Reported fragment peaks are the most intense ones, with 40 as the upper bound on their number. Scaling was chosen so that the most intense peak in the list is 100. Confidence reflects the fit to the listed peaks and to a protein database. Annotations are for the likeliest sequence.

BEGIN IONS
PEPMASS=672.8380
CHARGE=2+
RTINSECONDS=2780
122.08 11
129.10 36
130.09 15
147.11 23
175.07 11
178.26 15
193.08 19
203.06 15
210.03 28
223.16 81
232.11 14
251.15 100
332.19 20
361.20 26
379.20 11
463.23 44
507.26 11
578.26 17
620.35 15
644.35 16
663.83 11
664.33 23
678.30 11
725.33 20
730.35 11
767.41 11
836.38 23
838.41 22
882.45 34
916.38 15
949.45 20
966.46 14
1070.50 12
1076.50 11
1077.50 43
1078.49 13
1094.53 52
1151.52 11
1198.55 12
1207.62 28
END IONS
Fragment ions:
y1 +K	147.11
y3 +GQ	332.19
y4 +M	463.23
y5 +D	578.26
y6 +F	725.33
y7 +L	838.41
y8 +Q	966.46
y9 +Q	1094.53
y10 +L	1207.62
b2 +HL	251.15
b3 +Q	379.20
b4 +Q	507.26
b5 +L	620.35
b6 +F	767.41
b7 +D	882.45
b9 +MG	1070.50
b10 +Q	1198.55
y1-H2O	129.10
y1-NH3	130.09
y8-NH3	949.45
y9-NH3	1077.50
b3-H2O	361.20
a2	223.16
parent-H2O 2+	663.83
parent-NH3 2+	664.33
Hits:
1) HLQQLFDMGQK (0.99)
Modifications: none
Mass error: -3.1 ppm
Bonds covered: 10 of 10
From protein: Hydroxylysine kinase (Hykk, Q5U5V2)
Protein's organism: Mus musculus
Neutral mass: 1343.661 Da
Residues the ladder does not order: none

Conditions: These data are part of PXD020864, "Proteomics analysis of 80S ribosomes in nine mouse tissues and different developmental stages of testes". Sampled organism(s): Mus musculus. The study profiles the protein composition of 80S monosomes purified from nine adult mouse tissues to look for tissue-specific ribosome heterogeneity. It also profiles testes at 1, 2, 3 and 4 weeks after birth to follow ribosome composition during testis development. Experimental condition: material: kidney; time: adult; extract: 80S ribosome (monosome) proteins. The proteins were cleaved with trypsin. Tandem mass spectra were obtained on Orbitrap Fusion Lumos by means of HCD fragmentation.